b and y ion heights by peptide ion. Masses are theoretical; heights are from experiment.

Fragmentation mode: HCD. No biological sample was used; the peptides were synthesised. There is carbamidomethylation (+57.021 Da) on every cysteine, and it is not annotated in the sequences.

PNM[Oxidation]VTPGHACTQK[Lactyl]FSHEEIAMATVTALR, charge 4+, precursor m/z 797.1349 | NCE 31
175.119,48 = y1
212.103,52 = b2
280.182,3 = y5^2
288.203,87 = y2
330.706,17 = y6^2
359.138,94 = b3
359.240,33 = y3
425.697,79 = b8^2
460.288,67 = y4
510.264,5 = y14^3
559.356,59 = y5
660.404,46 = y6
713.329,18 = b7
731.441,71 = y7
779.384,38 = y20^3
838.427,22 = y15^2
862.482,74 = y8
876.394,19 = b23^3
909.417,16 = b24^3
933.519,100 = y9
938.485,20 = y16^2
1005.943,5 = b17^2
1046.603,25 = y10
1053.038,18 = y18^2
1133.054,3 = y19^2
1175.645,50 = y11
1304.688,36 = y12

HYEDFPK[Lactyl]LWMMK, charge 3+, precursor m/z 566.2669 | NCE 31
147.113,75 = y1
278.153,50 = y2
298.140,3 = y4^2
301.130,32 = b2
409.194,29 = y3
503.267,36 = y7^2
545.199,100 = b4
551.764,9 = b8^2
595.273,29 = y4
692.267,50 = b5
708.357,20 = y5
908.473,21 = y6
989.436,12 = b7
1005.526,15 = y7

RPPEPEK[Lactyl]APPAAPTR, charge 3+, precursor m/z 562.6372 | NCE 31
175.119,13 = y1
254.161,3 = b2
306.677,28 = y6^2
355.203,100 = y7^2
373.219,3 = y3
390.722,1 = y8^2
444.257,7 = y4
453.738,12 = b7^2
480.257,23 = b4
489.256,45 = b8^2
515.294,12 = y5
537.783,6 = b9^2
586.309,4 = b10^2
603.828,3 = y11^2
612.346,63 = y6
657.346,1 = b12^2
706.352,15 = b6
709.399,77 = y7
780.436,11 = y8
906.468,7 = b7
977.505,42 = b8
980.552,1 = y9
1074.558,1 = b9
1109.595,1 = y10

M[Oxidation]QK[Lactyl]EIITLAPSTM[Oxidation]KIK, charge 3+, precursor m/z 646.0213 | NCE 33
147.113,26 = y1
260.197,7 = y2
268.167,6 = y4^2
276.101,7 = b2
303.134,3 = b4^2
359.676,4 = b5^2
410.733,67 = y7^2
446.252,7 = y8^2
476.217,22 = b3
605.260,52 = b4
636.375,6 = y5
718.344,36 = b5
723.407,18 = y6
820.460,100 = y7
891.497,12 = y8
1004.581,4 = y9

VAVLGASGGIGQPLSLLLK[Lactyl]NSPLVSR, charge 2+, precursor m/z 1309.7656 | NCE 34
171.113,39 = b2
175.119,17 = y1
262.151,30 = y2
270.181,49 = b3
361.219,11 = y3
383.265,10 = b4
440.287,9 = b5
511.324,8 = b6
571.356,40 = y5
598.356,6 = b7
655.377,6 = b8
658.388,31 = y6
712.399,22 = b9
772.431,52 = y7
825.483,10 = b10
972.547,46 = y8
1085.631,35 = y9
1198.715,25 = y10
1398.832,25 = y12
1608.968,100 = y14
1794.048,29 = y16

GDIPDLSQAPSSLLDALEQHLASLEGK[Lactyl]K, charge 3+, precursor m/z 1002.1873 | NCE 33
147.113,39 = y1
173.056,30 = b2
267.150,28 = y4^2
286.140,21 = b3
347.229,22 = y2
383.193,15 = b4
404.250,30 = y3
498.219,12 = b5
698.336,12 = b7
733.409,34 = y6
804.446,25 = y7
917.530,22 = y8
994.484,100 = b10
1054.565,89 = y19^2
1090.084,22 = y20^2
1311.685,28 = y24^2
1311.690,28 = y11

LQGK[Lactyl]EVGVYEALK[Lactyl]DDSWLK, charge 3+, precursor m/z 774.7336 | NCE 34
147.113,39 = y1
242.150,22 = b2
260.197,26 = y2
299.171,3 = b3
392.714,10 = b7^2
442.248,8 = b8^2
446.276,17 = y3
482.243,8 = y7^2
499.287,10 = b4
523.779,4 = b9^2
533.308,28 = y4
538.785,7 = y8^2
628.330,16 = b5
648.335,34 = y5
720.356,7 = y11^2
727.398,15 = b6
763.362,89 = y6
784.420,41 = b7
883.488,69 = b8
963.478,100 = y7
1046.552,14 = b9
1076.562,53 = y8
1147.599,55 = y9
1175.594,9 = b10
1246.631,7 = b11
1276.642,23 = y10
1439.705,11 = y11

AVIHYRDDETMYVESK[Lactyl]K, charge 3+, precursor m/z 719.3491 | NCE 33
147.113,33 = y1
171.113,52 = b2
284.197,7 = b3
347.229,43 = y2
370.714,2 = b6^2
413.221,6 = y6^2
421.256,12 = b4
428.227,6 = b7^2
434.261,74 = y3
485.741,28 = b8^2
550.262,27 = b9^2
563.304,75 = y4
600.786,72 = b10^2
662.372,79 = y5
666.306,35 = b11^2
747.838,30 = b12^2
786.864,7 = y12^2
797.372,8 = b13^2
825.435,84 = y6
861.893,8 = b14^2
868.396,62 = y13^2
936.925,100 = y14^2
956.476,28 = y7
970.474,10 = b8
993.467,75 = y15^2
1043.001,4 = y16^2
1057.523,13 = y8
1099.517,16 = b9
1186.566,12 = y9
1200.564,24 = b10
1301.593,3 = y10
1331.605,30 = b11
1416.620,4 = y11
1494.668,11 = b12
1593.737,3 = b13
1809.811,3 = b15

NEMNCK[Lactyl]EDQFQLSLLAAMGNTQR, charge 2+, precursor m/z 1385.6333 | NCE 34
175.119,57 = y1
244.093,14 = b2
303.178,21 = y2
489.176,17 = b4
575.290,46 = y5
706.330,54 = y6
777.367,61 = y7
848.404,100 = y8
961.475,64 = y17^2
961.488,64 = y9
1074.572,28 = y10
1161.604,94 = y11
1274.688,46 = y12
1402.747,58 = y13

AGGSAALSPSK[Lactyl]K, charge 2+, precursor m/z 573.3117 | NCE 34
129.066,18 = b2
147.113,65 = y1
186.087,15 = b3
273.119,18 = b4
344.156,23 = b5
347.229,35 = y2
415.194,11 = b6
434.261,16 = y3
528.278,3 = b7
531.314,100 = y4
618.346,99 = y5
731.430,73 = y6
799.394,4 = b10
802.467,73 = y7
873.504,39 = y8
960.536,4 = y9
1017.557,8 = y10
1074.579,3 = y11

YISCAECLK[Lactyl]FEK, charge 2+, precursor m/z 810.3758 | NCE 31
147.113,55 = y1
276.155,20 = y2
277.155,100 = b2
364.187,20 = b3
423.224,68 = y3
623.340,84 = y4
736.424,23 = y5